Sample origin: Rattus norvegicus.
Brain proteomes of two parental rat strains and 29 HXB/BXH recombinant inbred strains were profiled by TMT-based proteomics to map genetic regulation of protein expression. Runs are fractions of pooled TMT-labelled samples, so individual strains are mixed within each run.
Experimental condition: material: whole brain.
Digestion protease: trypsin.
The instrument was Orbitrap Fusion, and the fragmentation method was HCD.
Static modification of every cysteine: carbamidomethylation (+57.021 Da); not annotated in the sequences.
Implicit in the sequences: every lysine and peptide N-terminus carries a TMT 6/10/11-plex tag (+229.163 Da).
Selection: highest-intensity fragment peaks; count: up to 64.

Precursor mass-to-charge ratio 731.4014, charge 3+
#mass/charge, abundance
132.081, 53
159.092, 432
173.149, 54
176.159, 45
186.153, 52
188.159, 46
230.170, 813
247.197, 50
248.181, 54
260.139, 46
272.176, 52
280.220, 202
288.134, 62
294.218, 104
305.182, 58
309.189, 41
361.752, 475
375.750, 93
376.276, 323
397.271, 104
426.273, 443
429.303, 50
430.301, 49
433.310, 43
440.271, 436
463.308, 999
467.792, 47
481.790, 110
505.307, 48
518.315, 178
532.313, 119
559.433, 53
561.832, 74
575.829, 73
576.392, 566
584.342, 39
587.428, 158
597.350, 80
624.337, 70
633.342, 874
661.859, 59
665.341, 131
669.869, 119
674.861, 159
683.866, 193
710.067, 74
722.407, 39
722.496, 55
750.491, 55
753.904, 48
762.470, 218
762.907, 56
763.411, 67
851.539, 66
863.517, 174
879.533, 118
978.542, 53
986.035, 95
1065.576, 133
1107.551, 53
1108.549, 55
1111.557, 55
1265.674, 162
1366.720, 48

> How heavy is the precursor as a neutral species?
It is 2191.182 Da, since (m/z − 1.00728) × 3 gives that value.

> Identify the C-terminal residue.
Lysine (K).

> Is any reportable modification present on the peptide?
Yes, the peptide has oxidation on M4.

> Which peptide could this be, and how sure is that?
KYEM(+15.99)TSDTWISK (99%)

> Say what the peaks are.
y2 (463.308); tag ion (230.170); y3 (576.392); b3++ (440.271); imm. W (159.092); y1 (376.276); y4 (762.470); y5 (863.517); b7-CH4SO (1265.674); b1 (587.428); y7 (1065.576); b7++ (665.341); b3 (879.533); b1++ (294.218); b2++ (375.750); precursor-CH4SO+++ (710.067); a3 (851.539); TW internal (288.134); a2 (722.496); b2 (750.491); a1 (559.433); y6 (978.542); b8-CH4SO (1366.720); TW-CO internal (260.139)

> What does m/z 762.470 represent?
That peak, m/z 762.470, is y4: the last 4 residues (WISK), charge 1+.

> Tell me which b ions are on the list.
b1, b2, b3 and b7.